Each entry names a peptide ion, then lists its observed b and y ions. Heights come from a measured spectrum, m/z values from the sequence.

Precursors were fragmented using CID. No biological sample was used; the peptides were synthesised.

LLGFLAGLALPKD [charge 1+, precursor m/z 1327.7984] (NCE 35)
431.265 1 [b4]
472.277 3 [y4]
543.314 7 [y5]
544.349 3 [b5]
615.386 7 [b6]
656.398 3 [y6]
672.408 14 [b7]
713.419 9 [y7]
784.456 8 [y8]
785.492 18 [b8]
856.529 100 [b9]
897.540 4 [y9]
969.613 48 [b10]
1044.609 5 [y10]
1066.666 3 [b11]
1101.630 14 [y11]
1194.761 15 [b12]
1214.714 3 [y12]

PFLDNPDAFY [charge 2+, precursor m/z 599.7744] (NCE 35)
182.081 26 [y1]
245.128 1 [b2]
329.150 18 [y2]
358.213 3 [b3]
400.187 5 [y3]
473.239 27 [b4]
515.214 2 [y4]
587.282 27 [b5]
612.266 18 [y5]
684.335 2 [b6]
726.309 2 [y6]
799.362 3 [b7]
841.336 2 [y7]
870.399 34 [b8]
954.420 1 [y8]
1017.468 100 [b9]
1101.489 1 [y9]

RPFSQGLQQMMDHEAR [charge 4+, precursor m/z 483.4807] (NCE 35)
171.424 1 [y4^3]
175.119 1 [y1]
201.118 1 [b3^2]
244.634 1 [b4^2]
246.156 3 [y2]
253.447 1 [y6^3]
254.161 12 [b2]
256.632 1 [y4^2]
297.127 1 [y7^3]
308.664 6 [b5^2]
314.146 1 [y5^2]
337.174 10 [b6^2]
339.813 2 [y8^3]
379.666 18 [y6^2]
382.499 10 [y9^3]
393.716 74 [b7^2]
401.230 4 [b3]
420.194 12 [y10^3]
439.201 13 [y11^3]
445.186 9 [y7^2]
457.746 9 [b8^2]
488.262 2 [b4]
509.216 25 [y8^2]
512.258 1 [y4]
519.575 1 [b13^3]
521.775 4 [b9^2]
559.921 21 [y14^3]
562.589 1 [b14^3]
573.245 100 [y9^2]
587.295 3 [b10^2]
592.271 1 [y15^3]
616.320 6 [b5]
627.284 1 [y5]
629.787 8 [y10^2]
652.816 1 [b11^2]
658.298 49 [y11^2]
673.342 13 [b6]
710.329 1 [b12^2]
722.327 2 [y12^2]
758.325 1 [y6]
765.843 1 [y13^2]
786.426 3 [b7]
878.898 1 [b15^2]
889.365 1 [y7]
914.484 1 [b8]
1173.583 1 [b10]

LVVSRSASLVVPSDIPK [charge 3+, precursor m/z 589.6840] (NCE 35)
213.160 2 [b2]
236.642 1 [y4^2]
244.166 3 [y2]
278.184 1 [b5^2]
280.158 1 [y5^2]
312.228 1 [b3]
328.684 19 [y6^2]
357.219 1 [b7^2]
357.250 1 [y3]
378.219 13 [y7^2]
399.260 1 [b4]
427.753 3 [y8^2]
457.277 18 [b9^2]
472.277 2 [y4]
484.295 3 [y9^2]
506.811 48 [b10^2]
555.361 3 [b5]
556.345 61 [b11^2]
559.309 4 [y5]
563.329 1 [y11^2]
604.872 1 [b12^2]
642.393 1 [b6]
648.388 3 [b13^2]
656.361 100 [y6]
684.896 1 [y13^2]
705.901 1 [b14^2]
713.430 4 [b7]
728.412 5 [y14^2]
755.430 34 [y7]
762.443 19 [b15^2]
777.946 21 [y15^2]
800.462 3 [b8]
810.970 2 [b16^2]
827.480 5 [y16^2]
854.498 9 [y8]
913.547 8 [b9]
967.582 1 [y9]
1012.615 12 [b10]
1054.614 1 [y10]
1111.683 4 [b11]

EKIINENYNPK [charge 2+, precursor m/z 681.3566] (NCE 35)
244.166 17 [y2]
258.145 10 [b2]
318.161 1 [y5^2]
358.208 10 [y3]
364.203 1 [b6^2]
371.229 36 [b3]
421.224 1 [b7^2]
439.704 3 [y7^2]
484.313 19 [b4]
496.246 1 [y8^2]
502.756 1 [b8^2]
521.272 12 [y4]
552.788 4 [y9^2]
559.777 2 [b9^2]
598.356 8 [b5]
608.304 12 [b10^2]
616.835 19 [y10^2]
635.315 32 [y5]
727.398 4 [b6]
764.357 28 [y6]
841.441 2 [b7]
878.400 96 [y7]
991.484 100 [y8]
1004.505 5 [b8]
1104.568 65 [y9]
1118.548 21 [b9]
1215.600 4 [b10]
1232.663 3 [y10]

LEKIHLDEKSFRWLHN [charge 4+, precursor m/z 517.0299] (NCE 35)
186.118 1 [b3^2]
242.466 1 [y5^3]
243.134 25 [b2]
270.120 3 [y2]
291.489 1 [y6^3]
311.190 2 [b5^2]
326.847 1 [b8^3]
363.196 1 [y5^2]
363.198 1 [y8^3]
367.732 3 [b6^2]
371.229 2 [b3]
383.204 1 [y3]
398.556 1 [b10^3]
406.212 11 [y9^3]
425.245 8 [b7^2]
436.730 2 [y6^2]
444.555 4 [y10^3]
480.246 7 [y7^2]
482.249 18 [y11^3]
484.313 23 [b4]
489.766 8 [b8^2]
499.612 5 [b12^3]
527.936 10 [y12^3]
544.293 9 [y8^2]
553.814 1 [b9^2]
561.639 1 [b13^3]
565.630 15 [y13^3]
569.283 1 [y4]
597.330 4 [b10^2]
608.329 48 [y14^3]
608.815 100 [y9^2]
621.372 9 [b5]
651.343 70 [y15^3]
666.328 20 [y10^2]
670.864 1 [b11^2]
722.870 15 [y11^2]
725.384 6 [y5]
734.456 2 [b6]
748.915 1 [b12^2]
791.400 19 [y12^2]
841.954 3 [b13^2]
847.942 7 [y13^2]
849.483 10 [b7]
872.453 1 [y6]
898.496 4 [b14^2]
911.989 1 [y14^2]
959.485 1 [y7]
978.525 1 [b8]
1216.622 1 [y9]

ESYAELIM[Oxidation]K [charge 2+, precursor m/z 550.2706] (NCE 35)
217.082 3 [b2]
294.148 24 [y2]
325.183 1 [y5^2]
360.702 2 [y6^2]
380.145 3 [b3]
407.232 36 [y3]
442.233 21 [y7^2]
451.182 5 [b4]
485.749 3 [y8^2]
520.316 100 [y4]
580.225 3 [b5]
649.359 56 [y5]
693.309 3 [b6]
720.396 28 [y6]
806.393 2 [b7]
883.459 16 [y7]
953.428 6 [b8]
970.491 1 [y8]

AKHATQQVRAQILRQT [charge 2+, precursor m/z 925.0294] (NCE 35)
337.198 3 [b3]
404.225 5 [y3]
408.235 6 [b4]
432.738 1 [b8^2]
509.283 5 [b5]
510.789 1 [b9^2]
517.309 8 [y4]
542.833 1 [y9^2]
546.307 1 [b10^2]
606.862 2 [y10^2]
610.336 6 [b11^2]
630.393 6 [y5]
637.342 5 [b6]
666.878 15 [b12^2]
670.891 13 [y11^2]
721.415 7 [y12^2]
723.420 14 [b13^2]
756.934 9 [y13^2]
758.452 9 [y6]
765.400 6 [b7]
801.471 100 [b14^2]
825.463 29 [y14^2]
829.489 53 [y7]
864.469 17 [b8]
865.500 71 [b15^2]
889.511 15 [y15^2]
985.590 3 [y8]
1020.570 13 [b9]
1084.659 5 [y9]
1091.607 6 [b10]
1212.717 3 [y10]
1219.665 11 [b11]
1332.750 8 [b12]
1340.776 2 [y11]
1441.823 1 [y12]
1445.833 11 [b13]
1512.860 1 [y13]

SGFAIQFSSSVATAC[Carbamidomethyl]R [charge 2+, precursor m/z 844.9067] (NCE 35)
292.129 16 [b3]
335.150 18 [y2]
363.166 10 [b4]
406.187 24 [y3]
426.206 11 [y8^2]
476.250 21 [b5]
507.234 59 [y4]
543.256 2 [y10^2]
578.271 51 [y5]
604.309 12 [b6]
607.285 9 [y11^2]
663.827 14 [y12^2]
677.340 22 [y6]
699.346 100 [y13^2]
751.377 41 [b7]
764.372 25 [y7]
772.880 6 [y14^2]
801.391 9 [y15^2]
851.404 16 [y8]
925.441 7 [b9]
938.436 46 [y9]
1012.473 5 [b10]
1085.504 48 [y10]
1111.542 13 [b11]
1182.579 38 [b12]
1213.563 88 [y11]
1283.627 16 [b13]
1326.647 21 [y12]
1354.664 12 [b14]
1397.684 35 [y13]
1514.694 14 [b15]

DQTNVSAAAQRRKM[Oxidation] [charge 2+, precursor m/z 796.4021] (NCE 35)
244.093 1 [b2]
294.148 1 [y2]
345.140 1 [b3]
450.249 1 [y3]
474.264 1 [y8^2]
517.780 1 [y9^2]
558.252 1 [b5]
567.314 1 [y10^2]
571.781 1 [b11^2]
606.350 1 [y4]
624.336 1 [y11^2]
649.832 4 [b12^2]
674.859 1 [y12^2]
713.879 100 [b13^2]
734.409 2 [y5]
738.889 73 [y13^2]
787.358 32 [b8]
805.446 1 [y6]
858.395 1 [b9]
876.483 1 [y7]
947.520 1 [y8]
986.454 1 [b10]
1034.552 1 [y9]
1142.555 1 [b11]

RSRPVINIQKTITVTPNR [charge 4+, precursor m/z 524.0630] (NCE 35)
175.119 4 [y1]
193.611 1 [y3^2]
199.459 1 [b5^3]
237.154 1 [b6^3]
244.135 2 [y4^2]
244.140 2 [b2]
249.151 1 [b4^2]
289.162 1 [y2]
344.193 2 [y6^2]
355.227 1 [b6^2]
355.549 1 [b9^3]
386.215 22 [y3]
386.559 22 [y10^3]
398.247 3 [b10^3]
400.242 4 [b3]
400.735 4 [y7^2]
424.254 1 [y11^3]
431.930 25 [b11^3]
451.259 5 [y8^2]
462.268 3 [y12^3]
468.791 9 [b8^2]
469.625 35 [b12^3]
487.262 47 [y4]
497.294 28 [b4]
503.307 10 [b13^3]
515.306 49 [y9^2]
532.820 38 [b9^2]
532.986 38 [y14^3]
536.330 6 [b14^3]
565.337 2 [y15^3]
579.336 3 [y10^2]
586.331 35 [y5]
596.867 100 [b10^2]
602.363 3 [b16^3]
617.371 3 [y16^3]
635.878 4 [y11^2]
640.378 7 [b17^3]
646.381 5 [y17^3]
647.391 8 [b11^2]
687.378 71 [y6]
692.899 5 [y12^2]
703.933 5 [b12^2]
709.447 1 [b6]
749.441 1 [y13^2]
754.457 2 [b13^2]
798.975 1 [y14^2]
800.462 17 [y7]
803.991 3 [b14^2]
823.490 1 [b7]
847.502 1 [y15^2]
854.515 1 [b15^2]
901.510 7 [y8]
925.552 1 [y16^2]
936.574 1 [b8]
960.063 1 [b17^2]
1029.605 1 [y9]
1064.632 1 [b9]
1157.664 1 [y10]
1192.727 1 [b10]

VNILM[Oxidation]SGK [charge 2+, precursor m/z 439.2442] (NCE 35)
147.113 1 [y1]
204.134 2 [y2]
214.119 65 [b2]
276.147 1 [y5^2]
291.166 10 [y3]
327.203 29 [b3]
332.689 3 [y6^2]
389.710 4 [y7^2]
551.286 80 [y5]
587.322 5 [b5]
664.370 100 [y6]
674.354 1 [b6]
731.376 1 [b7]
778.413 16 [y7]

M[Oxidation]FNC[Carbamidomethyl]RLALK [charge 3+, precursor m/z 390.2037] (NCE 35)
147.113 11 [y1]
166.121 2 [y3^2]
222.663 3 [y4^2]
260.197 11 [y2]
295.111 7 [b2]
331.234 17 [y3]
380.729 100 [y6^2]
409.154 3 [b3]
419.689 4 [b6^2]
437.750 66 [y7^2]
444.318 13 [y4]
455.207 11 [b7^2]
511.284 35 [y8^2]
511.749 31 [b8^2]
569.185 2 [b4]
600.419 1 [y5]
725.286 1 [b5]
838.370 1 [b6]
874.493 1 [y7]
909.407 1 [b7]